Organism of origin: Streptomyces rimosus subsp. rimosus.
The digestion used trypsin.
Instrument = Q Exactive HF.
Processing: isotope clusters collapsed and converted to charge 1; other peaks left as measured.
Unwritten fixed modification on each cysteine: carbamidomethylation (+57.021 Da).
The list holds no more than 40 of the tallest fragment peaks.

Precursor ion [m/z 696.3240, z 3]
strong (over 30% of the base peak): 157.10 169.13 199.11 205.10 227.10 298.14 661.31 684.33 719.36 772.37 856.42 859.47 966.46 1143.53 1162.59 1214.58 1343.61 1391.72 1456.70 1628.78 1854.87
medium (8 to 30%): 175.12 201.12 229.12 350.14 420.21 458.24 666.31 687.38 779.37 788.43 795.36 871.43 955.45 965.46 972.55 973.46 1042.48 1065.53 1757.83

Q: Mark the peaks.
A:
* 205.10 = a2
* 298.14 = int. PEA
* 420.21 = y4
* 719.36 = y7
* 779.37 = y15^2
* 856.42 = y8
* 1042.48 = y10
* 1143.53 = y11
* 1214.58 = y12
* 1343.61 = y13
* 1456.70 = y14
* 1628.78 = y16
* 1757.83 = y17
* 1854.87 = y18

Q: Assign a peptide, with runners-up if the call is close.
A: TMPEATLEATADHGEITGDK
P(correct): 99%
Lower-ranked matches: none in contention

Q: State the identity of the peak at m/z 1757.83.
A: The peak at m/z 1757.83 comes from y17, that is, the last 17 residues (EATLEATADHGEITGDK), charge 1+.